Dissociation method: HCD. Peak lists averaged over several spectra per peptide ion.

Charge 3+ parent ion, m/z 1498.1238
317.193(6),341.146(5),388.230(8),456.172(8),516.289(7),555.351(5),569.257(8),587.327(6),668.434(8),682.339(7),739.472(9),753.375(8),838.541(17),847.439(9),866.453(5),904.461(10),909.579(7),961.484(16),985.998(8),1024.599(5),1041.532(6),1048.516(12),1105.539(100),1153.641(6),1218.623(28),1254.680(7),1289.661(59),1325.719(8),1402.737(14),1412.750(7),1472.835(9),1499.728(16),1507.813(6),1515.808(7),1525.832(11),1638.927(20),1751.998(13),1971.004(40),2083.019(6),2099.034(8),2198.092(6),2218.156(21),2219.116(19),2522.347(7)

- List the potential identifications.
  KLEALLAVADETASLIITGNGDVVQPENDLIAIGSGGPYAQAAAR [99%]

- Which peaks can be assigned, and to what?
  317.193 (y_3 +AAR) | 388.230 (y_4 +A) | 516.289 (y_5 +Q) | 587.327 (y_6 +A) | 847.439 (y_8 +PY) | 904.461 (y_9 +G) | 961.484 (y_10 +G) | 1048.516 (y_11 +S) | 1105.539 (y_12 +G) | 1218.623 (y_13 +I) | 1289.661 (y_14 +A) | 1402.737 (y_15 +I) | 1515.808 (y_16 +L) | 1971.004 (y_20) | 985.998 (y_20²⁺) | 2099.034 (y_21 +Q) | 2198.092 (y_22 +V) | 555.351 (b_5) | 668.434 (b_6 +L) | 739.472 (b_7 +A) | 838.541 (b_8 +V) | 909.579 (b_9 +A) | 1024.599 (b_10 +D) | 1153.641 (b_11 +E) | 1254.680 (b_12 +T) | 1325.719 (b_13 +A) | 1412.750 (b_14 +S) | 1525.832 (b_15 +L) | 1638.927 (b_16 +I) | 1751.998 (b_17 +I) | 2522.347 (b_25) | 1041.532 (y_21-NH3²⁺) | 1507.813 (b_15-H2O) | 341.146 (internal PEN) | 456.172 (internal PEND) | 569.257 (internal PENDL) | 682.339 (internal PENDLI)

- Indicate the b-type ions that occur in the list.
  b5, b6, b7, b8, b9, b10, b11, b12, b13, b14, b15, b16, b17 and b25.